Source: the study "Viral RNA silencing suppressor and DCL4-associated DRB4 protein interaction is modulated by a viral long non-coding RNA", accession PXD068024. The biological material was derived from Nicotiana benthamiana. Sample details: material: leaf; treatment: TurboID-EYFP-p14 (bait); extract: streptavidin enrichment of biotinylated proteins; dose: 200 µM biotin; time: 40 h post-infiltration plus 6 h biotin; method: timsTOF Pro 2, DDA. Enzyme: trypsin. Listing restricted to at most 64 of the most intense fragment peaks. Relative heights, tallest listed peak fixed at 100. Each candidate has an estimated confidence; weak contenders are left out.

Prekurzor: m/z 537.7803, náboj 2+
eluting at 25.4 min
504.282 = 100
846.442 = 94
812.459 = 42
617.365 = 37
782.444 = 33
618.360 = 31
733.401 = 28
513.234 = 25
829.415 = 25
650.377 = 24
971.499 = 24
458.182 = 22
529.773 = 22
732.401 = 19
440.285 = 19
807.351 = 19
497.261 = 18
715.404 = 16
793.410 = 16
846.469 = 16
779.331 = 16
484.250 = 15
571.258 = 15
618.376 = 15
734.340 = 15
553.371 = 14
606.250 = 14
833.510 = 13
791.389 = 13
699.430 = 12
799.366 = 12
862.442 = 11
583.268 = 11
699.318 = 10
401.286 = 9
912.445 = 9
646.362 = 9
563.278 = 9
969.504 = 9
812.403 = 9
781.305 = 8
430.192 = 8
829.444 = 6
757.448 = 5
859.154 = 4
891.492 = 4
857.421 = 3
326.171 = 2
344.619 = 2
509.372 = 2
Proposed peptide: DLNDLPM[Oxidation]LK
How sure: 0.98
Modifications: oxidation on M7
Calculated monoisotopic mass: 1073.5427 Da
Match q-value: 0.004
Annotation: internal-DLP = 326.171, a4 = 430.192, y4-CH4SO = 440.285, b4 = 458.182, y4 = 504.282, y5-CH4SO = 553.371, b5 = 571.258, y5 = 617.365, y6 = 732.401, y7-NH3 = 829.415, y7 = 846.442